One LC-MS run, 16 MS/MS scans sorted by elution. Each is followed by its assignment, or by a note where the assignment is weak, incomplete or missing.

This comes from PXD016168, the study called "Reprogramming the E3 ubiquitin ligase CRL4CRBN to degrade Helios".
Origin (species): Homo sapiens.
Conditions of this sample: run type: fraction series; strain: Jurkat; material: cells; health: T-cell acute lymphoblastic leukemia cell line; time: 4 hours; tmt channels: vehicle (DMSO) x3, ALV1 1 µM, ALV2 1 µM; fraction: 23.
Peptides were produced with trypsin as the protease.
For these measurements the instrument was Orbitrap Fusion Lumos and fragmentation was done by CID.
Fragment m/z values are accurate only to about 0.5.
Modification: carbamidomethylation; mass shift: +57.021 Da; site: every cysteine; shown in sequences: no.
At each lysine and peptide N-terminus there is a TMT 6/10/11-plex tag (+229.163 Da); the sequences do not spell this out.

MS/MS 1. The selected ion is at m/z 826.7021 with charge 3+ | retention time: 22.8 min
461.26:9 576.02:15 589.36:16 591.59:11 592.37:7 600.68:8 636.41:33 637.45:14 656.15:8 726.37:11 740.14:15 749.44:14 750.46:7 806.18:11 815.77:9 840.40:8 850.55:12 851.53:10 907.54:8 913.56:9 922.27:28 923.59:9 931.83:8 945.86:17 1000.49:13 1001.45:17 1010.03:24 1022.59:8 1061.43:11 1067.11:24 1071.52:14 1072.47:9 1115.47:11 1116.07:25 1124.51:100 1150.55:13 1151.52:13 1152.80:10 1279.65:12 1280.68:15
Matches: {"QYDLTGNEEQACNHQNN(deam)GR": "moderate, 65%", "QYDLTGNEEQACNHQN(deam)NGR": "very low, 25%", "QYDLTGNEEQACNHQ(deam)NNGR": "very low, 5%"}
Same sequence; the site is what is uncertain.
Matched peaks (first sequence): y4 = 461.26, b8++ = 576.02, y5 = 589.36, y10++ = 600.68, b3 = 636.41, b3 M+1 = 637.45, y6 = 726.37, b11++ = 740.14, b4 = 749.44, b4 M+1 = 750.46, y7 = 840.40, b5 = 850.55, b6 = 907.54, y16++ = 922.27, b14++ = 945.86, y8 = 1000.49, y18++ = 1061.43, y9 = 1071.52, y9 M+1 = 1072.47, b8 = 1150.55, b18++ = 1152.80, b9 = 1279.65

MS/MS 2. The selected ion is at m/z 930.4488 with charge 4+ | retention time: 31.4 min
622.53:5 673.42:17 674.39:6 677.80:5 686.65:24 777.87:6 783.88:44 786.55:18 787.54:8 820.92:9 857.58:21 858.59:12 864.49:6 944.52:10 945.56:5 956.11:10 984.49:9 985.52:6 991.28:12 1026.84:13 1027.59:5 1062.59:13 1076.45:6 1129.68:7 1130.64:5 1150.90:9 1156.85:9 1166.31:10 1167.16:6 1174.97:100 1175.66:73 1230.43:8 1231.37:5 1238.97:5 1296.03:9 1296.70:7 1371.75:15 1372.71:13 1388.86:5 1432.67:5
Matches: {"NNSQIASGQNQPQAAAGSHQLSMGQPHNAAGPSPH": "high, 90%"}
Chemical formula: C150[13C]4H241N52[15N]O53S
Precursor error: +1.2 ppm
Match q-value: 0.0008
Cleavage: one end was not made by the enzyme
Matched peaks: b4 = 673.42, b4 M+1 = 674.39, b11++ = 686.65, b5 = 786.55, b5 M+1 = 787.54, b6 = 857.58, b6 M+1 = 858.59, b7 = 944.52, b7 M+1 = 945.56, y10 = 984.49, y10 M+1 = 985.52, y20++ = 991.28, y21++ = 1026.84, b9 = 1129.68, b9 M+1 = 1130.64, y24++ = 1174.97, y26++ or b24-NH3++ = 1296.03, b11 = 1371.75, b11 M+1 = 1372.71

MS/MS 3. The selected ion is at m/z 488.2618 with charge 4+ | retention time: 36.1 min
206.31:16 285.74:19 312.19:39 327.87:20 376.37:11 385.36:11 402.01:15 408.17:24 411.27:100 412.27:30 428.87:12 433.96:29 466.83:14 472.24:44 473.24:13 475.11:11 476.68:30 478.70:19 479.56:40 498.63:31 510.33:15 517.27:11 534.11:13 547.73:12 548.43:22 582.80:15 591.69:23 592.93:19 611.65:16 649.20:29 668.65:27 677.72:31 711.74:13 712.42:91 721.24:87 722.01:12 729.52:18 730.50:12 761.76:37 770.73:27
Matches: {"TGEVLHEVSN(deam)GSVVHR": "high, 90%"}
Chemical formula: C80[13C]4H137N24[15N]O28
Precursor error: +0.6 ppm
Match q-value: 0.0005
Matched peaks: y3++ = 206.31, y2 = 312.19, y6++ = 327.87, y7++ = 385.36, y11+++ = 408.17, y3 = 411.27, y3 M+1 = 412.27, y8++ = 428.87, b6++ = 433.96, y9++ or y13+++ = 478.70, b7++ = 498.63, y4 = 510.33, b3 = 517.27, b8++ = 547.73, b9++ = 591.69, y11++ = 611.65, b10++ = 649.20, b11++ = 677.72, b12++ = 721.24, b5 = 729.52, b13++ = 770.73

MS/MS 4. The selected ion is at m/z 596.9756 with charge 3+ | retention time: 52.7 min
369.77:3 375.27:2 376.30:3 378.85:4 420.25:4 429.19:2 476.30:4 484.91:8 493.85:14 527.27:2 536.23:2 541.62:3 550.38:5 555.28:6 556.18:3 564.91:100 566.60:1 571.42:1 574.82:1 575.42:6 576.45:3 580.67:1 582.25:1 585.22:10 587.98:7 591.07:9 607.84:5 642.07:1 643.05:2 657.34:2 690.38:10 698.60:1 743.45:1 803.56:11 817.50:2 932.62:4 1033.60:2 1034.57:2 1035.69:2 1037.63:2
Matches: {"MGHSNTEIDVTSLR": "very high, 99%"}
Chemical formula: C71[13C]4H126N21[15N]O26S
Precursor error: +0.6 ppm
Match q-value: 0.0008
Cleavage: one end was not made by the enzyme
Matched peaks: b5++ = 378.85, y4 = 476.30, b7-H2O++ = 484.91, b7++ = 493.85, b8++ = 550.38, b3 = 555.28, b3 M+1 = 556.18, y5 = 575.42, y5 M+1 = 576.45, precursor-H2O+++ = 591.07, b9++ = 607.84, y6 = 690.38, y7 = 803.56, y8 = 932.62, y9 = 1033.60

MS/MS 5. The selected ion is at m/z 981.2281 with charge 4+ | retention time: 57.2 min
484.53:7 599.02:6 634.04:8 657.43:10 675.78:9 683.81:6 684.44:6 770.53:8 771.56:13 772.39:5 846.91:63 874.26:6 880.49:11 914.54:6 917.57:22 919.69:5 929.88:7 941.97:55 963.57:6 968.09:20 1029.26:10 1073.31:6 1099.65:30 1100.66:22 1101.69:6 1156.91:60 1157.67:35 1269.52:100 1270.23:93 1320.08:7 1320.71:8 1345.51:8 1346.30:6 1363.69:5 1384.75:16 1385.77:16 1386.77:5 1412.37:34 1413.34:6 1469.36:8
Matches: {"TTPQLGSANPSTPQPASPDVSSSHSLSEYSHGQSPR as its M+1 isotope": "low, 55%"}
Matched peaks: b4 = 657.43, b5 = 770.53, y22+++ = 771.56, y25+++ = 880.49, y19++ = 1029.26, b9 = 1099.65, b9 M+1 = 1100.66, y22++ = 1156.91, y24++ = 1269.52, b12 = 1384.75, b12 M+1 = 1385.77

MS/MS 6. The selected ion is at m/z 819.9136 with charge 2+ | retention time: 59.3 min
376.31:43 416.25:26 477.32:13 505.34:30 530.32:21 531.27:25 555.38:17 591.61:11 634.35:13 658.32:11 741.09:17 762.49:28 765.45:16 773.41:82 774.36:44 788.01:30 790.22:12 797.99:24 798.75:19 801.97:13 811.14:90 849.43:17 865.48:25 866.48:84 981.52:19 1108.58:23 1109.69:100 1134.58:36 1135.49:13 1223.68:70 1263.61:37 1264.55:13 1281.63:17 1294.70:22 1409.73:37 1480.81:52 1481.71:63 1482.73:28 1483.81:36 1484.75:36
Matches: {"WNQDTMEQ(deam)K": "very high, 99%"}
Chemical formula: C65[13C]8H113N15[15N]2O23S
Precursor error: +0.1 ppm
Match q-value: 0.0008
Matched peaks: y1 = 376.31, b1 = 416.25, y2 = 505.34, b2 = 530.32, y7++ = 555.38, y3 = 634.35, b3 = 658.32, y4 = 765.45, b4 = 773.41, b4 M+1 = 774.36, precursor-H2O++ = 811.14, y5-NH3 = 849.43, y5 = 866.48, y6 = 981.52, y7 = 1109.69, b7 = 1134.58, b7 M+1 = 1135.49, y8 = 1223.68, b8 = 1263.61, b8 M+1 = 1264.55

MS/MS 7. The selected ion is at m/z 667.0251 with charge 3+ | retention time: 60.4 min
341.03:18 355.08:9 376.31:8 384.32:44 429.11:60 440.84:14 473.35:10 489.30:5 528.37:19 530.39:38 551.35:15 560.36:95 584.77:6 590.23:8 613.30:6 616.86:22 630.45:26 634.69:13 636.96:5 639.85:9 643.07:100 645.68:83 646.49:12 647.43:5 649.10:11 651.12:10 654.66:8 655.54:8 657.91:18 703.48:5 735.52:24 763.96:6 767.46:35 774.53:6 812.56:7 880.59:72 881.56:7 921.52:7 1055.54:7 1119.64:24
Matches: {"GETIHIPTM(ox)EN(deam)GPK": "very high, 99%"}
Chemical formula: C81[13C]8H145N19[15N]2O28S
Precursor error: +1.8 ppm
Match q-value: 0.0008
Matched peaks: y1 = 376.31, b5++ = 384.32, b6++ = 440.84, y2 = 473.35, y3 = 530.39, y8-H2O++ = 551.35, y8++ = 560.36, y9++ = 616.86, b4 = 630.45, b11++ = 735.52, b12++ = 763.96, b5 = 767.46, y5 = 774.53, b13++ = 812.56, b6 = 880.59, b6 M+1 = 881.56, y6 = 921.52, y8 = 1119.64

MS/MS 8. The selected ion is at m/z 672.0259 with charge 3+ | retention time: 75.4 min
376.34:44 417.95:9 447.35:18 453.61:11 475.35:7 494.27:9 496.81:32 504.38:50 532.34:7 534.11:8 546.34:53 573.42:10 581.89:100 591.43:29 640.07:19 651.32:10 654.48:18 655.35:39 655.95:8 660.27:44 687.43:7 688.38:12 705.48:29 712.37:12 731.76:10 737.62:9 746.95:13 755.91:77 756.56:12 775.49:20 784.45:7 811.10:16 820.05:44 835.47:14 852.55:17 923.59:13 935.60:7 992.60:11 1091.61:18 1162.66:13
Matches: {"YTPSQQ(deam)GVAFNSGAK": "low, 50%", "YTPSQ(deam)QGVAFNSGAK": "low, 45%"}
Same sequence; the site is what is uncertain.
Matched peaks (first sequence): y1 = 376.34, y2 = 447.35, b2 = 494.27, b7++ = 496.81, y3 = 504.38, b8++ = 546.34, b3-H2O or y4-H2O = 573.42, b9++ = 581.89, y4 or b3 = 591.43, b10++ = 655.35, y5-H2O = 687.43, y5-NH3 = 688.38, y5 = 705.48, b11++ or y12++ = 712.37, b12-H2O++ = 746.95, b12++ = 755.91, b13-H2O++ = 775.49, b13++ = 784.45, b14-H2O++ = 811.10, b14++ = 820.05, y6-NH3 = 835.47, y6 = 852.55, y7 = 923.59, b6 = 935.60, b7 = 992.60, b8 = 1091.61, b9 = 1162.66

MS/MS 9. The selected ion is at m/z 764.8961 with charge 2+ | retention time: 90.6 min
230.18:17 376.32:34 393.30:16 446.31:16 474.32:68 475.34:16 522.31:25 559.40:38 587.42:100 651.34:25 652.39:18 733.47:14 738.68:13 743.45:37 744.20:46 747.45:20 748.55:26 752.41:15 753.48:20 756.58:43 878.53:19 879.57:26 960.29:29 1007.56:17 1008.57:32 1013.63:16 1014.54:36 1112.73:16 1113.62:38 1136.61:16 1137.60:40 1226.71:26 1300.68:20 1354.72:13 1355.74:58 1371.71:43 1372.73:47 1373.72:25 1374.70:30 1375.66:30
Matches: {"YQ(deam)ETFNVIER": "very high, 99%"}
Chemical formula: C66[13C]4H106N15[15N]O22
Precursor error: +0.3 ppm
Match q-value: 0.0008
Matched peaks: b1 = 393.30, b2 = 522.31, b3 = 651.34, b4 = 752.41, y7 = 878.53, y8 = 1007.56, b6 = 1013.63, b7 = 1112.73, y9 = 1136.61, b9 = 1354.72

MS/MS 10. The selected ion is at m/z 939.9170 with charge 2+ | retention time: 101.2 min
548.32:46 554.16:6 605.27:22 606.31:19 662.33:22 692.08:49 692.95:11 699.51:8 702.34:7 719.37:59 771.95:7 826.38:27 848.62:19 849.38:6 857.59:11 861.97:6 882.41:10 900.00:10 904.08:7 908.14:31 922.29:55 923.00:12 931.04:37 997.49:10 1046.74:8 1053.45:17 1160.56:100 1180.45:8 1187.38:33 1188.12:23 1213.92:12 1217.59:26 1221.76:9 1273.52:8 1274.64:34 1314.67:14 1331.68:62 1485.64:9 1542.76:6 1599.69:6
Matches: {"GFGDGYNGYGGGPGGGNF": "very high, 99%"}
Chemical formula: C81[13C]4H112N21[15N]O27
Precursor error: +1.2 ppm
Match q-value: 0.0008
Cleavage: one end was not made by the enzyme
Matched peaks: y6 = 548.32, y7 = 605.27, b4 = 606.31, y8 = 662.33, y9-NH3 = 702.34, y9 = 719.37, b6 = 826.38, y10 = 882.41, precursor-H2O++ = 931.04, b8 = 997.49, y12 = 1053.45, b9 = 1160.56, b10 = 1217.59, y14 = 1273.52, b11 = 1274.64, b12-NH3 = 1314.67, b12 = 1331.68, b14 = 1485.64, b15 = 1542.76, b16 = 1599.69

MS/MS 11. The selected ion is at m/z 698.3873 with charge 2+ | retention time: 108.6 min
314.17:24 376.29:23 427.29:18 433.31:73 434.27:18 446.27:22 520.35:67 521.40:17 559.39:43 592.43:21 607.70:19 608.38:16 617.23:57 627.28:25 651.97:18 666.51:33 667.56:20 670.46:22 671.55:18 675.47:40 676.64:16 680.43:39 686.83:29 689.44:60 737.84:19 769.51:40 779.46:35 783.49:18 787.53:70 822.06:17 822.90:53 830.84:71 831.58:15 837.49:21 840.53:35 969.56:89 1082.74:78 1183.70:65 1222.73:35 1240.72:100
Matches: {"SELPIAELTGH": "very high, 99%"}
Chemical formula: C59[13C]4H103N14[15N]O20
Precursor error: -0.6 ppm
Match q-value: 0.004
Cleavage: one end was not made by the enzyme
Matched peaks: y3 = 314.17, y4 = 427.29, b2 = 446.27, b3 = 559.39, y6 = 627.28, precursor-H2O++ = 689.44, b5 = 769.51, y8 = 837.49, b6 = 840.53, b7 = 969.56, b8 = 1082.74, b9 = 1183.70, b10-H2O = 1222.73, b10 = 1240.72

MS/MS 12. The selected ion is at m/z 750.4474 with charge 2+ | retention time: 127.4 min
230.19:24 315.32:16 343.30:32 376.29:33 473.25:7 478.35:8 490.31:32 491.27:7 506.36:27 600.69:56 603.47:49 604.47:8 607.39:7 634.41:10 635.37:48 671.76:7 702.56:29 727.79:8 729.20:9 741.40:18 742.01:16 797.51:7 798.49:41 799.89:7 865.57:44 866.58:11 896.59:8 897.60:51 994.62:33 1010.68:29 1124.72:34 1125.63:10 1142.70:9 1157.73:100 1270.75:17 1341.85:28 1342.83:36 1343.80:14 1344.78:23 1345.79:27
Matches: {"IYQ(deam)YVINK": "very high, 99%"}
Chemical formula: C66[13C]8H116N12[15N]2O18
Precursor error: +0.1 ppm
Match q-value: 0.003
Matched peaks: a1 = 315.32, b1 = 343.30, y1 = 376.29, y2-NH3 = 473.25, a2 = 478.35, y2 = 490.31, y2 M+1 = 491.27, b2 = 506.36, y3 = 603.47, y3 M+1 = 604.47, a3 = 607.39, b3 = 635.37, y4 = 702.56, precursor-H2O++ = 741.40, b4 = 798.49, y5 = 865.57, y5 M+1 = 866.58, b5 = 897.60, y6 = 994.62, b6 = 1010.68, b7 = 1124.72, b7 M+1 = 1125.63, y7 = 1157.73

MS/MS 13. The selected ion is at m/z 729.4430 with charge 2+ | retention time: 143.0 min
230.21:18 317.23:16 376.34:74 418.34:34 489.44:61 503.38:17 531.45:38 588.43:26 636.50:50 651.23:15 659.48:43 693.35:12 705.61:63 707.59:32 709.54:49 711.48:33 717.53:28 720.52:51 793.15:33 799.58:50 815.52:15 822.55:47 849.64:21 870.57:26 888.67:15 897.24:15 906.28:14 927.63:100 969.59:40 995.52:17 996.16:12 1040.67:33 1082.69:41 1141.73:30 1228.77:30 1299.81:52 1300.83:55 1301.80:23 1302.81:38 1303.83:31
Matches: {"STIGAYFLK": "very high, 99%"}
Chemical formula: C64[13C]8H114N12[15N]2O17
Precursor error: +1.3 ppm
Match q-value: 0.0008
Matched peaks: b1 = 317.23, y1 = 376.34, b2 = 418.34, y2 = 489.44, a3 = 503.38, b3 = 531.45, b4 = 588.43, y3 = 636.50, b5 = 659.48, precursor-H2O++ = 720.52, y4 = 799.58, b6 = 822.55, y5 = 870.57, y6 = 927.63, b7 = 969.59, y7 = 1040.67, b8 = 1082.69, y8 = 1141.73

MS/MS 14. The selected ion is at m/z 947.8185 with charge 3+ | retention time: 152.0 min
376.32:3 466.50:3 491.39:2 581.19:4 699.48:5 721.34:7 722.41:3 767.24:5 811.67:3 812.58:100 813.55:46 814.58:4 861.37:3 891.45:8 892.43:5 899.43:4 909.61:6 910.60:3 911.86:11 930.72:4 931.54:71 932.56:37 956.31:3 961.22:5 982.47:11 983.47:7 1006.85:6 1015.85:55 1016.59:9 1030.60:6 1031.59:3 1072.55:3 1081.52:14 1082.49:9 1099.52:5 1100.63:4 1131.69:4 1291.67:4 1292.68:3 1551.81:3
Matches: {"AIVDALPPPCESACTVPT(fo)DVDK": "very low, 35%"}
Matched peaks: y1 = 376.32, y6++ = 466.50, y2 = 491.39, b5 = 699.48, b6 = 812.58, b6 M+1 = 813.55, b7 = 909.61, b7 M+1 = 910.60, y6 = 931.54, y6 M+1 = 932.56, b16++ = 956.31, y16++ = 1015.85, y7 = 1030.60, y7 M+1 = 1031.59, y8 = 1131.69, y9 = 1291.67, y9 M+1 = 1292.68

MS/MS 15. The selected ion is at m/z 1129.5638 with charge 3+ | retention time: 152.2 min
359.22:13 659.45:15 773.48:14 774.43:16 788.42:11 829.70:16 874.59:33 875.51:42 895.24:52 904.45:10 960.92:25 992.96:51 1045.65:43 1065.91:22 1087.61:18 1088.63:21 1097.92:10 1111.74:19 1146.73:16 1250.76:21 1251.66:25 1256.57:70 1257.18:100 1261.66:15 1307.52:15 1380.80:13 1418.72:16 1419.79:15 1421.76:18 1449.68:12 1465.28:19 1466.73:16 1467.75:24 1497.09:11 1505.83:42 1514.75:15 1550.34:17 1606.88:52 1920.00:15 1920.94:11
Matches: {"QTAEESGITN(deam)SASSTLLSEYNVTNNSVALR": "moderate, 75%"}
Matched peaks: y3 = 359.22, y6 or b4 = 659.45, y7 = 773.48, b5 = 788.42, y8 = 874.59, b6 = 875.51, b16++ = 904.45, b17++ = 960.92, b8 = 1045.65, y10 = 1087.61, b9 = 1146.73, y11 = 1250.76, y24++ = 1256.57, b10 = 1261.66, b23++ = 1307.52, b25++ = 1421.76, y13 = 1466.73, b27-H2O++ = 1505.83, b27++ = 1514.75, b28++ = 1550.34, b29++ = 1606.88

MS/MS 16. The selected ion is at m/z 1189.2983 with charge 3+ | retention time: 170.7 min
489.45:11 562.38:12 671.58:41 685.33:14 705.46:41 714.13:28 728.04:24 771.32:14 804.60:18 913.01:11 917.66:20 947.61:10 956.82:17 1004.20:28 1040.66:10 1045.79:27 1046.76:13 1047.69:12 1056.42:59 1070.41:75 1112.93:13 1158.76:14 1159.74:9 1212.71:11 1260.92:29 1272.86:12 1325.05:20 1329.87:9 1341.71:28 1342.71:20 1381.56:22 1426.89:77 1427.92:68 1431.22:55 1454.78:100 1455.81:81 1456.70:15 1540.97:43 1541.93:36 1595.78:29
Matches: {"HSVEQTETAELPASDSIN(deam)PGNLQLVSELK": "moderate, 80%"}
Matched peaks: y2 = 489.45, b10++ = 671.58, y4 = 705.46, y11++ = 714.13, b11++ = 728.04, y5 = 804.60, b15++ = 913.01, y6 = 917.66, b16-H2O++ = 947.61, b16++ = 956.82, b17-H2O++ = 1004.20, b7 = 1040.66, y7 = 1045.79, y7 M+1 = 1046.76, y18++ = 1056.42, b18++ = 1070.41, y8 = 1158.76, y8 M+1 = 1159.74, b9 = 1212.71, y9 = 1272.86, b23++ = 1325.05, y10 = 1329.87, b10 = 1341.71, b10 M+1 = 1342.71, b24++ = 1381.56, y11 = 1426.89, y11 M+1 = 1427.92, b25++ = 1431.22, b11 = 1454.78, b11 M+1 = 1455.81, y12 = 1541.93, b28++ = 1595.78